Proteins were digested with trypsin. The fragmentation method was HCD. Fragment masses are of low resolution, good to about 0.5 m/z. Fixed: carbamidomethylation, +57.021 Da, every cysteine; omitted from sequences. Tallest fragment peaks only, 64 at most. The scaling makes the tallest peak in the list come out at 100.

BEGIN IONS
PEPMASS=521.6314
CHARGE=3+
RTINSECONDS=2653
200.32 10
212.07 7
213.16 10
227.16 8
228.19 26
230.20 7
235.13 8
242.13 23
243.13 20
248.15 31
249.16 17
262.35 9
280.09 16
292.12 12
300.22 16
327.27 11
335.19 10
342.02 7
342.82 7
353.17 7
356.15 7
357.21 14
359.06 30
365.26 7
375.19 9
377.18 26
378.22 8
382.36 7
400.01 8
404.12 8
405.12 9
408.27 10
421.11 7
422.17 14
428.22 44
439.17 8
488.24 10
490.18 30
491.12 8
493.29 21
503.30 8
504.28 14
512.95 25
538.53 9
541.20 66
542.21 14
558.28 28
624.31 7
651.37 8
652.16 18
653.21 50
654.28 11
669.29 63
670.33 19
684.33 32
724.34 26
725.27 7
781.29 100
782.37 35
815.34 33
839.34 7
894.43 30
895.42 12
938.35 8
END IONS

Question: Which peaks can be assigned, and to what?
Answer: y2 +TK (248.15) | y3 +E (377.18) | y4 +I (490.18) | y5 +Y (653.21) | y5^2+ (327.27) | y6 +A (724.34) | y7 +G (781.29) | y8 +L (894.43) | b2 +KL (242.13) | b3 +D (357.21) | b4 +A (428.22) | b5 +L (541.20) | b6 +Q (669.29) | b6^2+ (335.19) | b8 +LG (839.34) | b6-18 (651.37) | y3 isotope (378.22) | y4 isotope (491.12) | b5 isotope (542.21) | y5 isotope (654.28) | b6 isotope (670.33) | y6 isotope (725.27) | y8 isotope (895.42)

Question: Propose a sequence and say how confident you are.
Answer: KLDALQLGAYIETK
Confidence: 99%